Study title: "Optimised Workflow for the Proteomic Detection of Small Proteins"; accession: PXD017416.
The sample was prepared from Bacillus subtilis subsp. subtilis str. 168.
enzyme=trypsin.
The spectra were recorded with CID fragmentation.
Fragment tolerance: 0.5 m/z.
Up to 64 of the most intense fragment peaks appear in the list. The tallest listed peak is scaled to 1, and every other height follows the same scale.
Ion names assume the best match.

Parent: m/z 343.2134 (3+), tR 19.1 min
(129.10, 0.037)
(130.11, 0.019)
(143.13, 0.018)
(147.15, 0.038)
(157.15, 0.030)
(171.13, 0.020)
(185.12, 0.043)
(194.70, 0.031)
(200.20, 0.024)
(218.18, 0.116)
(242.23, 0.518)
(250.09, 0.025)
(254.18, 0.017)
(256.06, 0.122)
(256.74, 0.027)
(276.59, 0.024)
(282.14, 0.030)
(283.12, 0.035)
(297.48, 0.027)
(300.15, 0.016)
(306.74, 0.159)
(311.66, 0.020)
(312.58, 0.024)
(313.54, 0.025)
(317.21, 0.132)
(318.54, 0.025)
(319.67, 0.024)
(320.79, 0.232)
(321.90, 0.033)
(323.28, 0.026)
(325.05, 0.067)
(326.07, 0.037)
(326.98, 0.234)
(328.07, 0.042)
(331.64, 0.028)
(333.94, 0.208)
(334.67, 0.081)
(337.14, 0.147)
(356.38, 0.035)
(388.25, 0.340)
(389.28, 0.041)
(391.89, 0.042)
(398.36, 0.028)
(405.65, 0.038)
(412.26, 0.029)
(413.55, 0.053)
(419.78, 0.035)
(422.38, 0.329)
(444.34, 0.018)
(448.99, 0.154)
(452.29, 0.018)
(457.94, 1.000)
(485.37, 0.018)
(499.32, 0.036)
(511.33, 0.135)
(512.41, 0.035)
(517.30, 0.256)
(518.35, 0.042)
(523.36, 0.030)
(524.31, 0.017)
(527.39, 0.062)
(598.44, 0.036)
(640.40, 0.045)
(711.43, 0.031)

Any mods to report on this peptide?
Nope.

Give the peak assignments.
[(147.15, "y1"), (218.18, "y2"), (317.21, "y3"), (388.25, "y4"), (517.30, "y5"), (422.38, "y8^2+"), (457.94, "y9^2+"), (185.12, "b2"), (412.26, "b4"), (511.33, "b5"), (256.06, "b5^2+"), (640.40, "b6"), (320.79, "b6^2+"), (711.43, "b7"), (129.10, "y1-H2O"), (448.99, "y9-H2O^2+"), (157.15, "a2"), (337.14, "precursor-H2O^3+"), (389.28, "y4 iso1"), (512.41, "b5 iso1"), (518.35, "y5 iso1")]

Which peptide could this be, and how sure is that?
LARAVEAVAK
ID confidence: 0.99

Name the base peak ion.
The peak at m/z 457.94 is assigned to y9^2+, which represents the last 9 residues (ARAVEAVAK), charge 2+.

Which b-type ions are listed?
b2, b4, b5, b6 and b7.

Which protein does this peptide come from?
GTP cyclohydrolase 1 (folE, P19465), residues 106 to 115.

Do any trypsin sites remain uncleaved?
1: after R3.